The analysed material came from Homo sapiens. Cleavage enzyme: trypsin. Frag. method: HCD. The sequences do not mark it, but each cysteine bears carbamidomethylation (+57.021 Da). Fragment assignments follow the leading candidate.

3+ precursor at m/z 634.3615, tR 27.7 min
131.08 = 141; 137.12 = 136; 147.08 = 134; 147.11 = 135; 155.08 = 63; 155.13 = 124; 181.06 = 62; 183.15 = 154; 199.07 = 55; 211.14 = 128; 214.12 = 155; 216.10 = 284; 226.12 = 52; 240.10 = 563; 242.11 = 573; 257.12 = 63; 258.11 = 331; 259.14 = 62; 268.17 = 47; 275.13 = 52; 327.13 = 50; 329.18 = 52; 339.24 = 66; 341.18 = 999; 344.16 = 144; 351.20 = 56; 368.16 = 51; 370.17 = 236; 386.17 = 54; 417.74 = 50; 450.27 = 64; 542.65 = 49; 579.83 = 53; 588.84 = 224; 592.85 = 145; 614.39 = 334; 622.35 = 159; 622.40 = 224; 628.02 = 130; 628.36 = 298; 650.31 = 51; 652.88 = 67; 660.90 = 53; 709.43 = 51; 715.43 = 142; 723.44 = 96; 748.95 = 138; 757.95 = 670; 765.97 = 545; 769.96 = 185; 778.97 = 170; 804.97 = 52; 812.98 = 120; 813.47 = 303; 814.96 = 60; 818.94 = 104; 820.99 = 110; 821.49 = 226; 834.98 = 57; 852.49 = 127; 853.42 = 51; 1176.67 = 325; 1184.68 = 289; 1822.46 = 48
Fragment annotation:
ion	m/z
y1	147.11
internal-PVA	268.17
internal-PLK	339.24
y8-H2O^2+	417.74
y11-H2O^2+	579.83
y11^2+	588.84
y6	614.39
precursor-H2O^3+	628.36
y12^2+	652.88
y13^2+	709.43
y7	715.43
y14-H2O^2+	748.95
y14^2+	757.95
y15-H2O^2+	812.98
y15-NH3^2+	813.47
y8	852.49
y11	1176.67
Best match: (+43.01)-SQQPLKPQVHTPVATVK, good, 90%
Elemental formula: C84H141N25O25; Calculated monoisotopic mass: 1900.0530 Da; Error: +5.1 ppm; Bond coverage: 8 of 16; Protein: SCY1-like protein 2 (SCYL2, Q6P3W7); Taxon: Homo sapiens; Precursor neutral mass: 1900.063 Da; Residues the ladder does not order: S1-Q3, P7-V9, P12-V16